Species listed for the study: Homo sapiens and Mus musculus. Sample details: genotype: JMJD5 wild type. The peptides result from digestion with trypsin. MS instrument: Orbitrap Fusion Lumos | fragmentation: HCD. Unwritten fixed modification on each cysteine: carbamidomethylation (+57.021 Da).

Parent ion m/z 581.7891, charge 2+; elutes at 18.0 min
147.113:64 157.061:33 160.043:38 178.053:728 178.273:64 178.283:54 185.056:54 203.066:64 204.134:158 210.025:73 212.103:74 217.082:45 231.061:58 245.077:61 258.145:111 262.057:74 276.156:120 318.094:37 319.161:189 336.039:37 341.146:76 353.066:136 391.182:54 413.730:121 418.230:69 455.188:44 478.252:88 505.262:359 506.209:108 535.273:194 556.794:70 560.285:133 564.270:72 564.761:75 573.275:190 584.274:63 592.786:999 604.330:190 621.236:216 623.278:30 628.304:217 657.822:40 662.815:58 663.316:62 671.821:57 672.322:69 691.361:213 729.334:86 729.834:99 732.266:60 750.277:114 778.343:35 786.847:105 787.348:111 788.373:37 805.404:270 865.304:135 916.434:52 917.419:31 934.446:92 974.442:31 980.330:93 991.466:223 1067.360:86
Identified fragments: 505.262 -> y(5), 805.404 -> y(8), 991.466 -> y(10), 691.361 -> y(7), 573.275 -> prec-NH3++, 604.330 -> y(6), 319.161 -> y(3), 204.134 -> y(2), 934.446 -> y(9), 341.146 -> b(3)-NH3, 212.103 -> b(2)-NH3, 418.230 -> y(4), 147.113 -> y(1), 916.434 -> y(9)-H2O, 455.188 -> b(4)-NH3, 788.373 -> y(8)-NH3, 917.419 -> y(9)-NH3, 974.442 -> y(10)-NH3
Possible identities:
1. (carb)-KGENSVSVDGK (prob. 0.85)
2. other (prob. 0.15)
Molecular formula: C46H79N15O20
Precursor mass error: +0.9 ppm
Explained intensity: 30%
Bonds covered: 10 of 10
Species: Homo sapiens
Stretches of unproven order: none